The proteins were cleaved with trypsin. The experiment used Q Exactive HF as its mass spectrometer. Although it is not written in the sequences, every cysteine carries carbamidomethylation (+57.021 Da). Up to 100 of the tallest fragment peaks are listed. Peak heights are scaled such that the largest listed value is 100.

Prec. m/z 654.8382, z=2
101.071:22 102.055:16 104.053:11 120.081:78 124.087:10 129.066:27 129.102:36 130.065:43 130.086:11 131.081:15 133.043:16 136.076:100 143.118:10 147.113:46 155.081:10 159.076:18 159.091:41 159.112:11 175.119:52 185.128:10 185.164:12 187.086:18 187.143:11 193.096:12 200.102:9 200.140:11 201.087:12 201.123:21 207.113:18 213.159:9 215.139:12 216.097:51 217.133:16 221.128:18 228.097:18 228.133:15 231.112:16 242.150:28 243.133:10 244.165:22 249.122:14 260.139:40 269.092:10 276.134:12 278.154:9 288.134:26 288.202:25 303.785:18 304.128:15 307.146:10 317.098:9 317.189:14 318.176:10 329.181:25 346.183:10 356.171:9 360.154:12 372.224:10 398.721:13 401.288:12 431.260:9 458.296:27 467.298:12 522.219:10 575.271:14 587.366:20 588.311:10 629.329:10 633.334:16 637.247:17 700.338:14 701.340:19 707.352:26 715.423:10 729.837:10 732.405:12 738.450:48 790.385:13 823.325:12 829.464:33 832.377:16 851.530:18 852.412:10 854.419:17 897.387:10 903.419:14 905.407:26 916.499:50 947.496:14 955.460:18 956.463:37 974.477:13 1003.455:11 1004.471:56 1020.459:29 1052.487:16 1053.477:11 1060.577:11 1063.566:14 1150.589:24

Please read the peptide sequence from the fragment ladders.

For precursor m/z 654.8382 and charge 2+: neutral mass 1307.662 Da.

y ions read from the C-terminal end; the starting point is water plus a proton (19.018):
y1 175.119: +156.101 = R
y2 288.202: +113.083 = L/I
y3 401.288: +113.086 = L/I
y4 587.366: +186.078 = W
y5 715.423: +128.057 = Q
y6 829.464: +114.041 = N
y7 916.499: +87.035 = S
y8 1063.566: +147.067 = F
y9 1150.589: +87.023 = S
From: last y ion; to: whole peptide (MH+); difference: 158.08 = a gap, perhaps A + S, or G + T

Sequence with mass gaps: {158.08}SFSNQWLLR. L = Leu or Ile.

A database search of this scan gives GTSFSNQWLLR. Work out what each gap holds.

GT weighs 158.069, for the gap of 158.08.
Peptide mass: 1307.662 Da (calculated).

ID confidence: confident
What each peak is:
immonium F 120.08
y(1) 175.12
y(7) 916.50
immonium W 159.09
y(6) 829.46
y(2) 288.20
y(9) 1150.59
immonium Q 101.07
y(4) 587.37
b(3)-H2O 228.10
b(2) 159.08
a(2) 131.08
y(8) 1063.57
y(3) 401.29
b(9)-H2O 1003.46
y(5) 715.42
Probable co-eluting peptide: TNLQLPGVLGAPK [z=2] - y(1) 147.11, b(2) 216.10, y(2) 244.17, b(3) 329.18, y(4) 372.22, y(8) 738.45, y(9) 851.53